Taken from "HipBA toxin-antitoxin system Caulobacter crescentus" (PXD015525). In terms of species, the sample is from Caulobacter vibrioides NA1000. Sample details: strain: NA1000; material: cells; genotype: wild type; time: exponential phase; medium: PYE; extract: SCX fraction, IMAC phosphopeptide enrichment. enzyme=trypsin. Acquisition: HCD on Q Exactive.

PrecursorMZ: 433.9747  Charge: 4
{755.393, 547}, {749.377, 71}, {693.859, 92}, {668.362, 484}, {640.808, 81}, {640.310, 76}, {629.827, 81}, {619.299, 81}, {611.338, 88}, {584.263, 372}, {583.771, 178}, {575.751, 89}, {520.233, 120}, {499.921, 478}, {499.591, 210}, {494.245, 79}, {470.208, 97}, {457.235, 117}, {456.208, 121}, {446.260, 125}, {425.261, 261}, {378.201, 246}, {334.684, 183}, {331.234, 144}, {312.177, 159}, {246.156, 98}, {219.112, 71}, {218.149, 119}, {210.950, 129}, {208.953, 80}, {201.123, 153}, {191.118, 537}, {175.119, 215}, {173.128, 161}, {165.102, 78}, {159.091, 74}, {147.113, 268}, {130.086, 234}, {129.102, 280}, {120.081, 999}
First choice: AFQQQYRDHIDLAK
Posterior probability: 0.99
Mods: none
Chemical formula: C77H117N23O23
Explained intensity: 38%
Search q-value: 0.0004
Observed mass: 1731.870 Da
Ions assigned: imm(F) 120.081; y(1)-H2O 129.102; y(1)-NH3 130.086; y(1) 147.113; a(2) 191.118; y(2)-NH3 201.123; y(2) 218.149; b(2) 219.112; y(3) 331.234; y(4) 446.260; y(10)++ 629.827; y(11)++ 693.859